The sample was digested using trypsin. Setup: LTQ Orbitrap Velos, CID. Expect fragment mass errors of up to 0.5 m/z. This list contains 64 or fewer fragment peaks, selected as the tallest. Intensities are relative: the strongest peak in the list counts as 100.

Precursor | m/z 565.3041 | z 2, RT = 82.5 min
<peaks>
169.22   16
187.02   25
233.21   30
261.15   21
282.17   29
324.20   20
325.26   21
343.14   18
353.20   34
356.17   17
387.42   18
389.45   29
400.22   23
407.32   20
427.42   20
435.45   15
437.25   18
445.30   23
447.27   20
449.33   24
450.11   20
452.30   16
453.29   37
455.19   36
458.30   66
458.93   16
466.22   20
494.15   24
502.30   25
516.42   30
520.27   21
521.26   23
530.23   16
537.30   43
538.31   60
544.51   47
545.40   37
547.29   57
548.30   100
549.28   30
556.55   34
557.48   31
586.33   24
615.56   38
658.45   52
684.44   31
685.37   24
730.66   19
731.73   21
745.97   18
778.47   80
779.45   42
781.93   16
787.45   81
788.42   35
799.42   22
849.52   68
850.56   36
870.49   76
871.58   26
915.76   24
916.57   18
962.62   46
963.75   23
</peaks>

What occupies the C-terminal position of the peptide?
Lysine, i.e. K.

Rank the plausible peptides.
DVQGWVNALK
Assignment confidence: 99%

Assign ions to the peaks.
a2 = 187.02; b3-H2O = 325.26; b3 = 343.14; b4 = 400.22; y4-H2O = 427.42; y4 = 445.30; y8++ = 458.30; y5 = 544.51; parent-H2O++ = 556.55; b5 = 586.33; y6 = 730.66; y7 = 787.45; y7 M+1 = 788.42; b7 = 799.42; b8 = 870.49; b8 M+1 = 871.58; y8 = 915.76

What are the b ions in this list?
b3, b4, b5, b7 and b8.

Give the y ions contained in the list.
y4, y5, y6, y7 and y8.

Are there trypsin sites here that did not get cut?
It has none.

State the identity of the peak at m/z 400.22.
The peak at m/z 400.22 belongs to b4, i.e. the first 4 residues (DVQG), charge 1+.